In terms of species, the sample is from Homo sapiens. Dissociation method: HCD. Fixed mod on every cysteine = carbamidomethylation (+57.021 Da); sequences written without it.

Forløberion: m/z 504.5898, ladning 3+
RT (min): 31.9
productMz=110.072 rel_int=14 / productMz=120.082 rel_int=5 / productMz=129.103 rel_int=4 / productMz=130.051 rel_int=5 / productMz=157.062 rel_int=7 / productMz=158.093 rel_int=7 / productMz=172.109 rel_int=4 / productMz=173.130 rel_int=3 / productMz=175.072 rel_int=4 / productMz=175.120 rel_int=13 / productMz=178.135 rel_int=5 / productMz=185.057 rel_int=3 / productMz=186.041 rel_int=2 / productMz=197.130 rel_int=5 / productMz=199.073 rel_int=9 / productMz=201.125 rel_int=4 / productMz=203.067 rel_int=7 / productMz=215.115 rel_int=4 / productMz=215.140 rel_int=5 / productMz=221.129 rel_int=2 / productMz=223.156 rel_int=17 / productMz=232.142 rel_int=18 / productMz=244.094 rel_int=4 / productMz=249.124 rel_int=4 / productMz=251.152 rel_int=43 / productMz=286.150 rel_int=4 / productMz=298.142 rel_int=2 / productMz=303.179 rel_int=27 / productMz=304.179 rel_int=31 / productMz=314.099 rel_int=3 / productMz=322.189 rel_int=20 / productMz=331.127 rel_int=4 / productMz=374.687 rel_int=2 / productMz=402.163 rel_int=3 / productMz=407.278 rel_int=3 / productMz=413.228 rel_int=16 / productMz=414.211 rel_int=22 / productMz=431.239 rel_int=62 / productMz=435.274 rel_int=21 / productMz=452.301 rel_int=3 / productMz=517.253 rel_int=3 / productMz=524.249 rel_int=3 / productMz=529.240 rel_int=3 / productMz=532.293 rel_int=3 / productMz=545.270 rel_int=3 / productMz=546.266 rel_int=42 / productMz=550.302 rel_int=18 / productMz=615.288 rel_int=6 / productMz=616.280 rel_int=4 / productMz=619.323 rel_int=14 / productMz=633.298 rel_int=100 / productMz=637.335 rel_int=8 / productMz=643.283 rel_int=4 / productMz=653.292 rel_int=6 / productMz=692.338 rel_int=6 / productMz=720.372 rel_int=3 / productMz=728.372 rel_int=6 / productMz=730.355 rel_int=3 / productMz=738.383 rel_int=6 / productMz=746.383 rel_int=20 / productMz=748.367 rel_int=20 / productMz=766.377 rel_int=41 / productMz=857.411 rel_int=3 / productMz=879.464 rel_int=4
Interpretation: HLALN(+0.98)SELSDQAGR
Reliability: 99%
Mods: deamidation on N5
Calculated monoisotopic mass: 1510.7376 Da
Precursor error: +6.6 ppm
Share of listed intensity explained: 87%
Bonds covered: 12 of 13
Protein match: Zinc transporter ZIP12 (SLC39A12, Q504Y0)
Residues whose order the peaks leave open: H1-L2
Peak labels:
110.072  Imm-H
158.093  y1-NH3
173.130  internal LS-CO
175.072  internal N(+0.98)S-CO
175.120  y1
185.057  internal N(+0.98)S-H2O
201.125  internal LS
203.067  internal N(+0.98)S
215.115  y2-NH3
223.156  a2
232.142  y2
244.094  internal DQ
251.152  b2
286.150  y3-NH3
303.179  y3
304.179  b3-H2O
322.189  b3
331.127  internal SDQ
374.687  b7-H2O^2+
402.163  internal SDQA
407.278  a4
413.228  y4-H2O
414.211  y4-NH3
431.239  y4
435.274  b4
529.240  y5-NH3
532.293  b5-H2O
546.266  y5
550.302  b5
615.288  y6-H2O
619.323  b6-H2O
633.298  y6
637.335  b6
728.372  y7-H2O
738.383  a7
746.383  y7
748.367  b7-H2O
766.377  b7
857.411  y8-H2O
879.464  b8